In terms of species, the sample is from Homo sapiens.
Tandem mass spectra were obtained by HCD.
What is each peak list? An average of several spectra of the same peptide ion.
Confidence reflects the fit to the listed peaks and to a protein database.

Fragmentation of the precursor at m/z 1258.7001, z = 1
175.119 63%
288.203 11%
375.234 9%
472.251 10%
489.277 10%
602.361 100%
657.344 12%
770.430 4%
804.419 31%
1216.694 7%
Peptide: LLVESDINSIR - confident
Matched intensity: 94% | Backbone bonds with an ion: 6 of 10
Labelled peaks: 175.119: y1, 288.203: y2, 375.234: y3, 489.277: y4, 602.361: y5, 657.344: b6, 770.430: b7, 804.419: y7